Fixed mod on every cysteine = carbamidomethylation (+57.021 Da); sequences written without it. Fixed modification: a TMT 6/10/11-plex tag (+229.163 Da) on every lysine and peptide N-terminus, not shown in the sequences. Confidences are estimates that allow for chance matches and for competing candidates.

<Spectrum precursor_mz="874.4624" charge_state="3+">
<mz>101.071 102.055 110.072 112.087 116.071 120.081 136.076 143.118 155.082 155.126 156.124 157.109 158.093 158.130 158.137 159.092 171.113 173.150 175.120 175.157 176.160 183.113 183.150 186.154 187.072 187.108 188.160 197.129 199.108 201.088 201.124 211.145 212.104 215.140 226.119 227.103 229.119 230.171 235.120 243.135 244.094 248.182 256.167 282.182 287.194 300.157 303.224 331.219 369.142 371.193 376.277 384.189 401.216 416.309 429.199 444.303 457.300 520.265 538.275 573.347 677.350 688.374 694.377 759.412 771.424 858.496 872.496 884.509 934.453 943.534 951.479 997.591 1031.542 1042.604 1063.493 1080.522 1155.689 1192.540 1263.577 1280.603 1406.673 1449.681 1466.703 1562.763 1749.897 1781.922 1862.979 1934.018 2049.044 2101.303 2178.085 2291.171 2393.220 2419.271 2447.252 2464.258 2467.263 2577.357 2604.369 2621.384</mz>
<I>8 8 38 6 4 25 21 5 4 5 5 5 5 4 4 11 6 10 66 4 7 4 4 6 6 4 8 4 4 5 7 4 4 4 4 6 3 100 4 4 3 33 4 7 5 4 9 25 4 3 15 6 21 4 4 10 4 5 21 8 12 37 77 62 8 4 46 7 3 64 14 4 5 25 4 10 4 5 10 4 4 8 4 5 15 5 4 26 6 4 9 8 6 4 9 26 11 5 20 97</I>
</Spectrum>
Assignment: TIEDAIAVLSVAEEAADRHPER (99%)
Modifications: only the fixed ones | Molecular formula: C109[13C]4H186N31[15N]O39 | Mass error: -0.2 ppm | Share of listed intensity explained: 75% | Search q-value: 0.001 | Protein match: Coiled-coil domain-containing protein 124 (CCDC124, Q96CT7) | Protein positions: 146-167 | Observed mass: 2620.365 Da | Order taken from the database: S10-V11, A12-E13, A15-D17, P20-E21
Ion assignments: 102.055 immonium E; 110.072 immonium H; 112.087 immonium R-NH3; 143.118 int AV-CO; 157.109 y1-H2O; 158.093 y1-NH3; 171.113 int AV; 175.120 y1; 183.113 int LS-H2O; 187.072 int DA; 187.108 int SV; 199.108 int PE-CO; 201.088 int AE; 201.124 int LS; 215.140 int IE-CO; 227.103 int PE; 230.171 whole tag; 235.120 int HP; 243.135 int IE; 256.167 int AIA; 300.157 int DAI; 303.224 a1; 331.219 b1; 371.193 int DAIA; 384.189 y3-NH3; 401.216 y3; 416.309 a2; 429.199 int IEDA; 444.303 b2; 520.265 y4-H2O; 538.275 y4; 573.347 b3; 677.350 y5-NH3; 688.374 b4; 694.377 y5; 759.412 b5; 872.496 b6; 934.453 y8-NH3; 943.534 b7; 951.479 y8; 1042.604 b8; 1063.493 y9-NH3; 1080.522 y9; 1155.689 b9; 1192.540 y10-NH3; 1263.577 y11-NH3; 1280.603 y11; 1449.681 y13-NH3; 1466.703 y13; 1562.763 y14-NH3; 1749.897 y16; 1862.979 y17; 1934.018 y18; 2049.044 y19; 2178.085 y20; 2291.171 y21; 2419.271 a21; 2447.252 b21; 2621.384 prec

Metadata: Sample species: Homo sapiens. Sample details: strain: iPSC line with NKX2-1 GFP and SFTPC tdTomato reporters; material: iPSC-derived alveolar epithelial type 2 cells; genotype: doxycycline-inducible KRAS G12D in AAVS1; extract: whole proteome; tmt mix: doxycycline vs vehicle. Proteolysis: trypsin. The peptides were measured on Q Exactive HF-X. Fragment m/z values are singly charged equivalents where a charge could be assigned, and as recorded otherwise.